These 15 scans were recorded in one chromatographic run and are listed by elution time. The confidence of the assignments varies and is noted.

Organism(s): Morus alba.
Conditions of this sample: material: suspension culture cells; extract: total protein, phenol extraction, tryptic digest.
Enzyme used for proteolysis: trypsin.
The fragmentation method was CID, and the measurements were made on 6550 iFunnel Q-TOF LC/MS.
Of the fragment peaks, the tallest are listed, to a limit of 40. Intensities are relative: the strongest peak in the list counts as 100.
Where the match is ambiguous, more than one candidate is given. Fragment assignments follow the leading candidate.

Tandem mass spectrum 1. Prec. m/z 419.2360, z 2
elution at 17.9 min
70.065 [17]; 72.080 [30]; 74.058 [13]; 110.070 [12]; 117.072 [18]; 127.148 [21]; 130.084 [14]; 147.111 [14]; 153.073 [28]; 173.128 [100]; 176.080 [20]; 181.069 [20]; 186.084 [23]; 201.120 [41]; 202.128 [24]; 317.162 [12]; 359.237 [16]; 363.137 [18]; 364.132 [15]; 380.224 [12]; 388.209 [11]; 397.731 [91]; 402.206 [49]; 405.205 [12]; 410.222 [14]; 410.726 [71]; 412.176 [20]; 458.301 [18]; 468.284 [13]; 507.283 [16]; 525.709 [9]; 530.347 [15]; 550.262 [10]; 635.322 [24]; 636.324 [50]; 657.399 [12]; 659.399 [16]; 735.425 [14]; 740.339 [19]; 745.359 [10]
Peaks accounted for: none
Putative peptide: not identified

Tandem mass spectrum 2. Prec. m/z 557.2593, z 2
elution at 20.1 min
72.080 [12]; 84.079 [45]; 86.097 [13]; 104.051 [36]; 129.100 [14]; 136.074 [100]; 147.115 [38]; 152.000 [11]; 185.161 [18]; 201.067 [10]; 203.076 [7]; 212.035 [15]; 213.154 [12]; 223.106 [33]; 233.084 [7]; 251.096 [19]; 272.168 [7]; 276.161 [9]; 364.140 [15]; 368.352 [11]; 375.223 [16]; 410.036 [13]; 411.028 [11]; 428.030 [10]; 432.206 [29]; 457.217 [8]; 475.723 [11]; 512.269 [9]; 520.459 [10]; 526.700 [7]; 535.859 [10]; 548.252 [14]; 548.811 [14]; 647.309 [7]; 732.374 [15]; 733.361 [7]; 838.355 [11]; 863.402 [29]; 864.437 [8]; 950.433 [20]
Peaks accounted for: 72.080 imm V, 84.079 imm K-NH3, 104.051 imm M, 136.074 imm Y, 147.115 y1, 223.106 a2, 375.223 y3, 432.206 y7^2+, 457.217 int. YGHV, 475.723 y8^2+, 548.252 p-H2O^2+, 732.374 y6, 838.355 b7, 863.402 y7, 950.433 y8
Putative peptide: YSMYGHVEK (prob. 99%)
Theoretical neutral mass: 1112.4961 Da

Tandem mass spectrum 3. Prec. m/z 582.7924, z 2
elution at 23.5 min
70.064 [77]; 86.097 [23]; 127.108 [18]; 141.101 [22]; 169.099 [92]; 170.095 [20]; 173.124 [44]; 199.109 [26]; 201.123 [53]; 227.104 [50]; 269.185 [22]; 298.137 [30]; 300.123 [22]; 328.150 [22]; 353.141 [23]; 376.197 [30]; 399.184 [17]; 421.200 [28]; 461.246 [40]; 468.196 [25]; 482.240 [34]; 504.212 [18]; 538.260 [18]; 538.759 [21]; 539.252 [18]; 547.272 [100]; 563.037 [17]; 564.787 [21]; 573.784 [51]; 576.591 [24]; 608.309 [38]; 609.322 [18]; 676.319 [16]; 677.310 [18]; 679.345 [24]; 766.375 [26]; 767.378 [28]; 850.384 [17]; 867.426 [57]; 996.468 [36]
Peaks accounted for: 86.097 imm L/I, 201.123 b2, 376.197 y3, 482.240 y8^2+, 539.252 y4, 573.784 p-NH3^2+, 676.319 y5, 850.384 y7
Putative peptide: SLLSSHYSNR at M+1 (prob. 90%)
Theoretical neutral mass: 1162.5731 Da

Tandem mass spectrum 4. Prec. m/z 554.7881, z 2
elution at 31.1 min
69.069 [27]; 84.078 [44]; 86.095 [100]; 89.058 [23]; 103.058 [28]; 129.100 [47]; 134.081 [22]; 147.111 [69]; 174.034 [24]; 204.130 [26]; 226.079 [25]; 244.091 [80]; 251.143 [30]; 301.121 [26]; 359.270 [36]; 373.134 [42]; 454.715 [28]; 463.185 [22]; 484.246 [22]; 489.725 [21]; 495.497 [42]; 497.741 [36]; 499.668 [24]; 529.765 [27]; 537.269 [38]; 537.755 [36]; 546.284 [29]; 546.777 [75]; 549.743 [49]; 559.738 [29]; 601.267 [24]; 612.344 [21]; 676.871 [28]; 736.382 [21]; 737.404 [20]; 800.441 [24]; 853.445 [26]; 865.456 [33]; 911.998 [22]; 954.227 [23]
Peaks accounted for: 86.095 imm L/I, 147.111 y1, 359.270 y3, 484.246 y8^2+, 546.284 p-NH3^2+, 853.445 y7
Putative peptide: (+27.99)-LNNQHDVLK (prob. 25%)

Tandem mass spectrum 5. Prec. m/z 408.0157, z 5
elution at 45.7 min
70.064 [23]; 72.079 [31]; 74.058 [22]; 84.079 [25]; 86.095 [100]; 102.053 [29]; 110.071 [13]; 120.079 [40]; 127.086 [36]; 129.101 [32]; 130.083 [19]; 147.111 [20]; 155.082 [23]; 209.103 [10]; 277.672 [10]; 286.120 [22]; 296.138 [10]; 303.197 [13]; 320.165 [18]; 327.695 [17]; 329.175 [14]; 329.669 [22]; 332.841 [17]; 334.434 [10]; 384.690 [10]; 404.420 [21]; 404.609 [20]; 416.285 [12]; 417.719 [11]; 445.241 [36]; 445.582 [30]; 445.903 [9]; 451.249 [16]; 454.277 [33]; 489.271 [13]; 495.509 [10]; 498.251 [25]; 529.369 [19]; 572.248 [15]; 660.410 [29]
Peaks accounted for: 70.064 imm P, 72.079 imm V, 86.095 imm L/I, 110.071 imm H, 120.079 imm F, 129.101 y1-H2O, 147.111 y1, 209.103 int. AH, 296.138 b3, 327.695 y6^2+, 404.420 p-H2O^5+, 404.609 p-NH3^5+, 451.249 y12^3+, 454.277 y4, 572.248 b5
Putative peptide: GTHFEIEVKPEDTVAHVK (prob. 40%)

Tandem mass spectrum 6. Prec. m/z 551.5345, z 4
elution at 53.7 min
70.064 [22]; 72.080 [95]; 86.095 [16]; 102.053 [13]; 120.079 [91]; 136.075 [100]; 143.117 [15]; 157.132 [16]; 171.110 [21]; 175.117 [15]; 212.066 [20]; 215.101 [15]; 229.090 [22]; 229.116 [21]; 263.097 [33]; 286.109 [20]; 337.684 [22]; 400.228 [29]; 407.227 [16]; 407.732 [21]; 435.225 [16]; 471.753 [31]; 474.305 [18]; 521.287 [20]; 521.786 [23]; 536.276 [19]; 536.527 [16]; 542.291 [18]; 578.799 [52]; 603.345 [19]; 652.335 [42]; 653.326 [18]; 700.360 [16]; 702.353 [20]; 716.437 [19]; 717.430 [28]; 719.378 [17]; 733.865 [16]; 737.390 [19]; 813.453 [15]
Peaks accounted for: 70.064 imm P, 72.080 imm V, 86.095 imm L/I, 102.053 a1, 120.079 imm F, 136.075 imm Y, 175.117 y1, 215.101 int. DV, 229.116 b2, 400.228 y4, 407.227 y8^2+, 435.225 y12^3+, 471.753 y9^2+, 521.287 y10^2+, 521.786 y10^2+ isotope, 578.799 y11^2+, 652.335 y12^2+, 700.360 y7, 719.378 b6-H2O, 733.865 y13^2+, 737.390 b6, 813.453 y8
Putative peptide: EVTHK(+43.01)VYFDVEIDGKPAGR (prob. 85%)
Theoretical neutral mass: 2202.1069 Da

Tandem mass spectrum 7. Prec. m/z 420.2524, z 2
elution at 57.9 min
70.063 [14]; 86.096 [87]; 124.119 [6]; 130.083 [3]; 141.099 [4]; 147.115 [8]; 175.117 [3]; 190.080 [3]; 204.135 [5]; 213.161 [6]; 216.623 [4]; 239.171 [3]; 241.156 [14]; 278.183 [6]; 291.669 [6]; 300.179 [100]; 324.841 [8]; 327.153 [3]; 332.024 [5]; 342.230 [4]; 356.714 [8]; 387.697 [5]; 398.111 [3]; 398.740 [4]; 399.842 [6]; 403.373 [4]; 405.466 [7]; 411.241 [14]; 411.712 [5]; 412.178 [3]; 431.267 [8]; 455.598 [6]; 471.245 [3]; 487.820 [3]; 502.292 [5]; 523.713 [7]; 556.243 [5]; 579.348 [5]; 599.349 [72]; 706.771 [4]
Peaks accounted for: 70.063 imm P, 86.096 imm L/I, 147.115 y1, 204.135 y2, 213.161 a2, 241.156 b2, 291.669 y6-NH3^2+, 300.179 y6^2+, 411.241 p-H2O^2+, 431.267 y4, 502.292 y5, 599.349 y6
Putative peptide: (+27.99)-VLPALNGK (prob. 80%)

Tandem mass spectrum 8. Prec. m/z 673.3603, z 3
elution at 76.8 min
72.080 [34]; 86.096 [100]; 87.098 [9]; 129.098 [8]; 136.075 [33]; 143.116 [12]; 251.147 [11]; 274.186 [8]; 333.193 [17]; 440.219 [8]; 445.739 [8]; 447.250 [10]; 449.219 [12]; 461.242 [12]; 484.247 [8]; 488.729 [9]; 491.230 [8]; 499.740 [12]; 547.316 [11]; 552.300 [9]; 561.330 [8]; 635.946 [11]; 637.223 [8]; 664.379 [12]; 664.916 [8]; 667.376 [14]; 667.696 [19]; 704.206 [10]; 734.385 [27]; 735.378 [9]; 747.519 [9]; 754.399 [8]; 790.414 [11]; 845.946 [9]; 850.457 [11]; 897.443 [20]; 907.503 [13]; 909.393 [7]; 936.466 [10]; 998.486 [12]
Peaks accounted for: 72.080 imm V, 86.096 imm L/I, 87.098 imm L/I isotope, 136.075 imm Y, 333.193 y2, 440.219 y7-H2O^2+, 445.739 b9-NH3^2+, 449.219 y7^2+, 491.230 y8-NH3^2+, 561.330 b11^2+, 664.379 b6, 667.696 p-NH3^3+, 734.385 y6, 897.443 y7, 907.503 b9, 998.486 y8
Putative peptide: SVLHNIVSGLTYSNTVWK (prob. 85%)
Theoretical neutral mass: 2017.0633 Da

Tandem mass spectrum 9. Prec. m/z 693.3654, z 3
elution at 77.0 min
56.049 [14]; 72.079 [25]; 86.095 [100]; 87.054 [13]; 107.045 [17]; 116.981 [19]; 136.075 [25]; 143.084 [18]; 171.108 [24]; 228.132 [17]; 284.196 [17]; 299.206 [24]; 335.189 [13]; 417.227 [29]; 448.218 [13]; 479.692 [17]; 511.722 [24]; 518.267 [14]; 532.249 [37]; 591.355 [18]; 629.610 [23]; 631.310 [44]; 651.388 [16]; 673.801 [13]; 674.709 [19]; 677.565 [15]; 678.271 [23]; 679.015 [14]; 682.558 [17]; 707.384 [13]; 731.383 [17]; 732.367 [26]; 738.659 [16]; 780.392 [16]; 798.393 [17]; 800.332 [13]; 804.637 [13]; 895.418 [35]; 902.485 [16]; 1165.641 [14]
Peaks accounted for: 72.079 imm V, 86.095 imm L/I, 136.075 imm Y, 228.132 b3, 417.227 y4, 448.218 y8^2+, 532.249 y5, 631.310 y6, 651.388 b8-H2O, 732.367 y7, 895.418 y8, 1165.641 b13-H2O
Putative peptide: GLGVGATILNSSLYTVDGGQR (prob. 90%)
Theoretical neutral mass: 2077.0804 Da

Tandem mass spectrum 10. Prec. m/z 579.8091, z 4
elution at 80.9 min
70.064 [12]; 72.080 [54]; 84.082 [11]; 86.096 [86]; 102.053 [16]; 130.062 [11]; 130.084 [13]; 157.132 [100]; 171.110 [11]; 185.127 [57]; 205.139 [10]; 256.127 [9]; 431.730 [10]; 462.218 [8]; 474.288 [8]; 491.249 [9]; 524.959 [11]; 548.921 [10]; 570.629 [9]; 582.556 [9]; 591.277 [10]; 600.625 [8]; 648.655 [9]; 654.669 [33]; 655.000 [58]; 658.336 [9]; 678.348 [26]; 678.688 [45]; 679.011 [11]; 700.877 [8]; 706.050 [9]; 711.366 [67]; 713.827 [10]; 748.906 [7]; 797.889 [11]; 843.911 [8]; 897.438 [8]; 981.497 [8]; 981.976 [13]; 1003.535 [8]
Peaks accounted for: none
Putative peptide: unknown

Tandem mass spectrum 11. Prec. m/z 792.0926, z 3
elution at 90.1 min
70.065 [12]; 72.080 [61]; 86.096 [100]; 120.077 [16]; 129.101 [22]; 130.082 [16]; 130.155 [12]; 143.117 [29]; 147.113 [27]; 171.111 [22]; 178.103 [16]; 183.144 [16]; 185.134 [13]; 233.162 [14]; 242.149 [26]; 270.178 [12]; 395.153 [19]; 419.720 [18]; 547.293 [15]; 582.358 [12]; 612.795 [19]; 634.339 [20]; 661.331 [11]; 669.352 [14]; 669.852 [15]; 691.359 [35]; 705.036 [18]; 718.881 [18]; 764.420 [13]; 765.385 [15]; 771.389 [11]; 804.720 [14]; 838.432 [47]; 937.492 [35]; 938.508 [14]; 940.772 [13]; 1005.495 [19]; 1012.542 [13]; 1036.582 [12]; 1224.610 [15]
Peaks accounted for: 72.080 imm V, 86.096 imm L/I, 129.101 y1-H2O, 143.117 a2, 147.113 y1, 171.111 b2, 242.149 b3, 419.720 y8^2+, 582.358 b6, 634.339 y6, 691.359 y7, 838.432 y8, 937.492 y9, 1036.582 y10, 1224.610 b12
Putative peptide: GIALNLENENVGIVVFGSDTAIK at M+1 (prob. 75%) / GIALNLENEN(+0.98)VGIVVFGSDTAIK (prob. 10%) / GIALNLEN(+0.98)ENVGIVVFGSDTAIK (prob. 5%)

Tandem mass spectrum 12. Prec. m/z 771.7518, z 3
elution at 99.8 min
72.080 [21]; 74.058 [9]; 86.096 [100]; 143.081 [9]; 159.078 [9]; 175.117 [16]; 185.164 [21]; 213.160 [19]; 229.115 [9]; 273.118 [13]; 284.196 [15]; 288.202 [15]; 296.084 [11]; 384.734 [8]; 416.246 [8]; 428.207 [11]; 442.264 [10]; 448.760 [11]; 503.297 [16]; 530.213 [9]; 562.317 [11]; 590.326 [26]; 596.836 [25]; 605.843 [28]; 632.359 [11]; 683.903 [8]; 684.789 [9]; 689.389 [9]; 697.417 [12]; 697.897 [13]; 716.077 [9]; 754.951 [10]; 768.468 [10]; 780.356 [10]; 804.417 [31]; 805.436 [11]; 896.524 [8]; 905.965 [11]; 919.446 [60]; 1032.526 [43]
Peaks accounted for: 72.080 imm V, 86.096 imm L/I, 159.078 int. SA, 175.117 y1, 185.164 a2, 213.160 b2, 229.115 int. ID, 273.118 int. NSA, 284.196 b3, 288.202 y2, 384.734 b7^2+, 448.760 b8^2+, 503.297 y4, 562.317 b10^2+, 590.326 y5, 596.836 b11-H2O^2+, 605.843 b11^2+, 632.359 b12-H2O^2+, 689.389 y6, 697.417 b6, 697.897 b13^2+, 768.468 b7, 804.417 y7, 896.524 b8, 905.965 b17^2+, 919.446 y8, 1032.526 y9
Putative peptide: VLAEK(+43.01)IAQLNSAIDDVSSQLR (prob. 80%)

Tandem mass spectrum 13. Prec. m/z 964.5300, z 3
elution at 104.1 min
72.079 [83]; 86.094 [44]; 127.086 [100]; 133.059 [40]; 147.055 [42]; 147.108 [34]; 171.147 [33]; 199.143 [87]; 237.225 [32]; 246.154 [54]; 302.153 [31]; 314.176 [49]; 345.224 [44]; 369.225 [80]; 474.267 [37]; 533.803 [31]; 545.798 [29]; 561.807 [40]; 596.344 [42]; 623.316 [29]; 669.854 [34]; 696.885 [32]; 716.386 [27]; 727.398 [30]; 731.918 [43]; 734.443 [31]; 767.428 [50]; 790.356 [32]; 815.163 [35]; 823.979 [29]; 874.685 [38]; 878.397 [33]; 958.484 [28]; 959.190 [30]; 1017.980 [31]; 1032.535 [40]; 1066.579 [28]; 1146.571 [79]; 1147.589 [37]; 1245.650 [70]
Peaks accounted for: none
Putative peptide: no peptide assigned

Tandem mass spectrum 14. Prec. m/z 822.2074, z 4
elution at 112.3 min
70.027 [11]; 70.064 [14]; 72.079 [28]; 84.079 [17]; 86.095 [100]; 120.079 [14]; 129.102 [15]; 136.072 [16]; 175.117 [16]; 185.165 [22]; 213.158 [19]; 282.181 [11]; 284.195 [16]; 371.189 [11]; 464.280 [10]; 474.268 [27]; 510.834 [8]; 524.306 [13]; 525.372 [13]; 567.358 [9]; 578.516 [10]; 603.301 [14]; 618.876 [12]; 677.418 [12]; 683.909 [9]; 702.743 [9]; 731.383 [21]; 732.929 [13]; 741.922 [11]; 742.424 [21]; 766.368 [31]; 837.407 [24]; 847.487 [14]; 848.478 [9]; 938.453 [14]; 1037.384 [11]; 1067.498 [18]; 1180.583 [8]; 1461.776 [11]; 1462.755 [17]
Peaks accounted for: 70.064 imm P, 72.079 imm V, 86.095 imm L/I, 120.079 imm F, 175.117 y1, 185.165 a2, 213.158 b2, 282.181 int. PLA, 284.195 b3, 371.189 int. VEAA, 474.268 y4, 510.834 b9^2+, 524.306 int. PLAIE, 525.372 b5, 603.301 y5, 618.876 b11-H2O^2+, 677.418 b12^2+, 702.743 b20^3+, 731.383 y13^2+, 732.929 b13-H2O^2+, 766.368 y6, 837.407 y7, 847.487 b16-H2O^2+, 938.453 y8, 1067.498 y9, 1180.583 y10, 1461.776 y13
Putative peptide: VIALKPK(+43.01)NLSFVEAASLPLAIETAYEGLER (prob. 30%) / VIALK(+43.01)PKNLSFVEAASLPLAIETAYEGLER (prob. 5%)
The site of the modification is ambiguous.

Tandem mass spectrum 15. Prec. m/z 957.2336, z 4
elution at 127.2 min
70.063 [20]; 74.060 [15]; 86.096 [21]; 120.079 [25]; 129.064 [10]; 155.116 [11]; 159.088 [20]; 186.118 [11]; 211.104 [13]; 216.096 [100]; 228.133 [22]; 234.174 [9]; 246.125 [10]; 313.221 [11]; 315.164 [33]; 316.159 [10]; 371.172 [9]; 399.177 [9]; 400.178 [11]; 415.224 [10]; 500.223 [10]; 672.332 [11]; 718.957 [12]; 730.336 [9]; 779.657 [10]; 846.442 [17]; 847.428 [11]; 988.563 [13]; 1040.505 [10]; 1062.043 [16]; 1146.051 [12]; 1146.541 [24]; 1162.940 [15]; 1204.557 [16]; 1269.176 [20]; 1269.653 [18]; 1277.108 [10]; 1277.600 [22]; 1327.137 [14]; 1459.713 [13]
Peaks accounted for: 70.063 imm P, 74.060 imm T, 86.096 imm L/I, 120.079 imm F, 211.104 b2-NH3, 228.133 b2, 313.221 a3, 315.164 int. NSL, 371.172 int. LPC(+57.02), 846.442 y23^3+, 988.563 y10, 1040.505 b9, 1062.043 y19^2+, 1269.176 y23^2+
Putative peptide: NILPC(+57.02)LEEAFTPFGISDWNSLFWVPHPGGAAILR at M+1 (prob. 15%) / NILPC(+57.02)LEEAFTPFGISDWN(+0.98)SLFWVPHPGGAAILR (prob. 15%)
The 1 Da shift has two readings: isotope or deamidation.